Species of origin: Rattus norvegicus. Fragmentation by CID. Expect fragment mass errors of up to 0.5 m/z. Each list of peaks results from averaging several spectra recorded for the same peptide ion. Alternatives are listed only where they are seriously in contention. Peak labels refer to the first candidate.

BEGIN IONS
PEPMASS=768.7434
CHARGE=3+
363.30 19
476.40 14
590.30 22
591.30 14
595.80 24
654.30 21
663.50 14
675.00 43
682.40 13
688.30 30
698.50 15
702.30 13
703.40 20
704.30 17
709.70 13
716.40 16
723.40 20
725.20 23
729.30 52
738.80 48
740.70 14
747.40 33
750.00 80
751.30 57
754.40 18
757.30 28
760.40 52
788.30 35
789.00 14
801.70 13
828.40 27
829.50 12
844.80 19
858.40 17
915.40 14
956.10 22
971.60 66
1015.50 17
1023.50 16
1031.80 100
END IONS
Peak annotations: 363.30 (y3), 476.40 (y4), 590.30 (y5), 675.00 (y12^2), 703.40 (y6), 716.40 (b12^2), 729.30 (b6), 738.80 (y13^2), 760.40 (y7), 788.30 (y14^2), 801.70 (b14^2), 828.40 (b7), 829.50 (b7 M+1), 844.80 (y15^2), 858.40 (b15^2), 971.60 (b17^2), 1015.50 (a9 or b18^2), 1031.80 (y18^2)
Proposed peptides:
* IEPFEIVQSLQM[Oxidation]LGLNISEK [99%]
Elemental formula: C103H170N24O33S | Calculated monoisotopic mass: 2303.2083 Da | Explained intensity: 54% | Cleavages seen: 11 of 19